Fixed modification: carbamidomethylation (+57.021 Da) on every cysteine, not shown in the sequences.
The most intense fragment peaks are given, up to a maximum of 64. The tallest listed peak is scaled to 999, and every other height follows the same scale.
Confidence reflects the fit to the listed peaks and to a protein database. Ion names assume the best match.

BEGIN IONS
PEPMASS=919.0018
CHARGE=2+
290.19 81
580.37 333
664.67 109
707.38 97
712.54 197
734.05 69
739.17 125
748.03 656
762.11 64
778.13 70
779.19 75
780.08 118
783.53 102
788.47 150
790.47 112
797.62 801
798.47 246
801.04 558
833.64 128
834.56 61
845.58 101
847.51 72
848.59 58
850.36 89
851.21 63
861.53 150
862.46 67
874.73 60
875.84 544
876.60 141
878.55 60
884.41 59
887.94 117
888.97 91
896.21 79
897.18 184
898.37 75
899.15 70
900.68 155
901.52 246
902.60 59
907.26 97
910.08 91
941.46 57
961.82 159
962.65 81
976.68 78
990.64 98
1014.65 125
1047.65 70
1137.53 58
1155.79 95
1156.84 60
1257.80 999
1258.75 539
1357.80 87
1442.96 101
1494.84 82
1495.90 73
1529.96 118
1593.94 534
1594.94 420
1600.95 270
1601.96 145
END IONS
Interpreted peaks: 847.51 is y9, 976.68 is y10 +E, 1047.65 is y11 +A, 1257.80 is y13 +PL, 1442.96 is y15 +GK, 1529.96 is y16 +S, 1600.95 is y17 +A, 801.04 is y17++, 580.37 is b6, 790.47 is b8 +PL, 861.53 is b9 +A, 990.64 is b10 +E, 1137.53 is b11 +F, 712.54 is b15++, 1494.84 is b16 +A, 748.03 is b16++, 1593.94 is b17 +V, 797.62 is b17++, 290.19 is b3-H2O, 910.08 is precursor-H2O++, 862.46 is b9 M+1, 1258.75 is y13 M+1, 1495.90 is b16 M+1, 1594.94 is b17 M+1, 1601.96 is y17 M+1
Candidates:
* HVASGKPLAEFTGGAAVPK	confident
Intensity explained: 60% | Bonds covered: 11 of 18 | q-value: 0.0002 | Precursor neutral mass: 1835.989 Da | Residues the ladder does not order: H1-V2, G5-K6, P7-L8, T12-A15, P18-K19

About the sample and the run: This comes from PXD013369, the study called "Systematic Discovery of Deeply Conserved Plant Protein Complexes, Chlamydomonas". The sample was prepared from Chlamydomonas reinhardtii. Experimental condition: run type: fraction series; strain: UTEX 2337 (cell wall-less); material: whole cells; extract: nuclear extract (CelLytic PN kit); method: size exclusion fractionation (BioSep-SEC-s4000), Orbitrap Fusion; fraction: 27. Enzyme: trypsin. Fragments were measured at unit resolution, so match them within 0.5 m/z.